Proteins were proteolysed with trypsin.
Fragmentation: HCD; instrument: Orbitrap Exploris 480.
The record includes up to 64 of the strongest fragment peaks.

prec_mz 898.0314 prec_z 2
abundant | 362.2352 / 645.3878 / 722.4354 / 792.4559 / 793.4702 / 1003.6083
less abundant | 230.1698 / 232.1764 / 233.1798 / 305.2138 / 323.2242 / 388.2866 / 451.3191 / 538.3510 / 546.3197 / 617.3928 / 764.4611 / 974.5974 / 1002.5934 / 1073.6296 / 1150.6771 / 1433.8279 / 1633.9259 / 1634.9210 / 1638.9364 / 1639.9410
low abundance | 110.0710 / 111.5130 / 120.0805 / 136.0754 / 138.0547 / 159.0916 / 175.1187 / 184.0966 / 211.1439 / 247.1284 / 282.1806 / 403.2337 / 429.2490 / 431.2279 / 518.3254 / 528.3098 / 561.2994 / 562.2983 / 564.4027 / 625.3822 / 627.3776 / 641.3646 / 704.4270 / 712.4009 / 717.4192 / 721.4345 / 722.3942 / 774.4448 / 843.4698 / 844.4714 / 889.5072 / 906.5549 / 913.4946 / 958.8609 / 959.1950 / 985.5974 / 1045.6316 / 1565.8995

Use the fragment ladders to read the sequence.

Converting the precursor at m/z 898.0314 (2+) to neutral mass gives 1794.048 Da.

y ladder, starting at 19.018 for water plus a proton, read from the C-terminus:
y1 451.3191: +432.3013 = K(+304.21)
y2 538.3510: +87.0319 = S
y3 625.3822: +87.0312 = S
y4 722.4354: +97.0532 = P
y5 793.4702: +71.0348 = A
y6 906.5549: +113.0847 = L/I
y7 1003.6083: +97.0534 = P
y8 1150.6771: +147.0688 = F
y? 1433.8279: +283.1508 = perhaps P + W (order unknown)
Final y -> MH+: 361.23 = G with the terminal +304.21

b series read N-terminus first; origin at a proton (1.007):
b1 362.2352: +361.2279 = G with the terminal +304.21
b3 546.3197: +184.0845 = perhaps P + S (order unknown)
b4 645.3878: +99.0681 = V
b5 792.4559: +147.0681 = F
b6 889.5072: +97.0513 = P
b7 1002.5934: +113.0862 = L/I
b8 1073.6296: +71.0362 = A

These steps get as far as (tmtpro)-G{184.0845}VFPLAPSSK(tmtpro), leaving the gaps open. L = Leu or Ile.

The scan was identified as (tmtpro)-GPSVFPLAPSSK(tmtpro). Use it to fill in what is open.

- PS: calculated 184.085, observed 184.0845
Its calculated mass is 1794.054 Da, and the precursor gives 1794.048.

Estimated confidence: 99%
Interpreted peaks:
722.4354	y4
792.4559	b5
1003.6083	y7
645.3878	b4
793.4702	y5
362.2352	b1
1073.6296	b8
546.3197	b3
1002.5934	b7
617.3928	a4
1150.6771	y8
451.3191	y1
764.4611	a5
305.2138	tag ion
538.3510	y2
974.5974	a7
1433.8279	y11
1045.6316	a8
120.0805	imm F
625.3822	y3
906.5549	y6
627.3776	b4-H2O
717.4192	y11 2+
282.1806	int PLA
889.5072	b6
774.4448	b5-H2O
518.3254	a3
704.4270	y4-H2O
985.5974	y7-H2O
431.2279	int PSVF
641.3646	int PSVFPL
211.1439	int PL
528.3098	b3-H2O
429.2490	int FPLA